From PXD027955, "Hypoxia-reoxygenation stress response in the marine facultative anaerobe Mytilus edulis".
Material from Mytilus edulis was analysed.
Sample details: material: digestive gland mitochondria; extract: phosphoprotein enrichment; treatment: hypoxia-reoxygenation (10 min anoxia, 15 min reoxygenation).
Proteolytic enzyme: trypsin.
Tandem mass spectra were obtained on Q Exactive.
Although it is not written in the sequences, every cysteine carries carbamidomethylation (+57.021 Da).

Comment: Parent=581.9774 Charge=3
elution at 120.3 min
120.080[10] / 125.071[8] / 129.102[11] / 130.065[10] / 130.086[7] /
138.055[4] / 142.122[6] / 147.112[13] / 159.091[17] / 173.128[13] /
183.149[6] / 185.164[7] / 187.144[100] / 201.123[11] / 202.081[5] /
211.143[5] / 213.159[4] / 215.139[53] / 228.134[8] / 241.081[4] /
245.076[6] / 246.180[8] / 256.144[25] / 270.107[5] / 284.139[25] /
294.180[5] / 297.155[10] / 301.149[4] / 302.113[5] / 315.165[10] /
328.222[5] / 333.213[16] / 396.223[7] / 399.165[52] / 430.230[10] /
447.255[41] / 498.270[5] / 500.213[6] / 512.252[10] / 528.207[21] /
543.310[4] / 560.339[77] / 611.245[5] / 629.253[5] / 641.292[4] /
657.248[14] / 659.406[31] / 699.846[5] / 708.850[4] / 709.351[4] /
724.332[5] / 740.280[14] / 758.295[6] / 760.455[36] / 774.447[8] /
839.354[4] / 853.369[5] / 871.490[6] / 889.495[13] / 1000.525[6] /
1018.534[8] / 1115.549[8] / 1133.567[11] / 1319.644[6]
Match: TILPWDEETVINSVK, probability 0.99
Formula: C79H126N18O26
Calculated mass: 1742.9091 Da
Explained intensity: 86%
Bonds covered: 13 of 14
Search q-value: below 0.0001
Residues the ladder does not order: T1-I2
Explained peaks: y1 +K = 147.11, y2 +V = 246.18, y3 +S = 333.21, y4 +N = 447.26, y5 +I = 560.34, y6 +V = 659.41, y7 +T = 760.46, y8 +E = 889.50, y9 +E = 1018.53, y10 +D = 1133.57, y11 +W = 1319.64, y12 2+ +P = 708.85, b2 +TI = 215.14, b3 +L = 328.22, y1-H2O = 129.10, y1-NH3 = 130.09, y4-NH3 = 430.23, y5-NH3 = 543.31, y8-H2O = 871.49, y9-H2O = 1000.53, y10-H2O = 1115.55, y12-H2O 2+ = 699.85, a2 = 187.14, internal TV-CO = 173.13, internal LP-CO = 183.15, internal VI-CO = 185.16, internal TV = 201.12, internal NS = 202.08, internal LP = 211.14, internal VI = 213.16, internal IN = 228.13, internal DE = 245.08, internal PW-CO = 256.14, internal PW = 284.14, internal INS-H2O = 297.16, internal NSV = 301.15, internal WD = 302.11, internal INS = 315.17, internal PWD = 399.17, internal LPWD = 512.25, internal PWDE = 528.21, internal PWDEE = 657.25, internal PWDEET = 758.30, imm. W = 159.09, y12 2+ iso1 = 709.35